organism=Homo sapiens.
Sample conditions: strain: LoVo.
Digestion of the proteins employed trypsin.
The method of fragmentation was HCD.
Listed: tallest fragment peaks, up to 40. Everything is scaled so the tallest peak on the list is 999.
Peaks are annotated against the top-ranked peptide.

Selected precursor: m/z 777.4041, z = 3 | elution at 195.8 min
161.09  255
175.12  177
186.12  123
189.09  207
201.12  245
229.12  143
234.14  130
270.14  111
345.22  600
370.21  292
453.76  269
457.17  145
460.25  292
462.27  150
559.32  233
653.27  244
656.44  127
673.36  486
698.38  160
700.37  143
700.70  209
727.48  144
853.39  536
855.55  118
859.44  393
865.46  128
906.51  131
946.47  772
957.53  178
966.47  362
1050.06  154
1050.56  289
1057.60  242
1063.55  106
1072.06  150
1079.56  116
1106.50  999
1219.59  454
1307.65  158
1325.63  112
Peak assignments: 1106.50: y9, 946.47: y8, 345.22: y3, 673.36: y6, 1219.59: y10, 859.44: y7, 370.21: int. PSGK, 460.25: y4, 1050.56: y19 2+ isotope, 559.32: y5, 700.70: y19 3+ isotope, 175.12: y1, 1050.06: y19 2+, 700.37: y19 3+, 865.46: y15 2+, 186.12: int. GK, 270.14: int. PAT
Sequence: (+43.01)-TSPSGKPATLKIC(+57.02)SWNVDGLR - firm
Modifications: carbamylation on the N-terminus and carbamidomethylation on C13
Molecular formula: C100H164N30O32S
Calculated monoisotopic mass: 2329.1849 Da
Bonds covered: 11 of 20
Protein: DNA repair nuclease/redox regulator APEX1 (APEX1, P27695)
Position in protein: 53-73
Protein's organism: Homo sapiens
Precursor neutral mass: 2329.190 Da
Order not fixed by the main ion series: T1-S2, P3-K6, P7-K11, G19-L20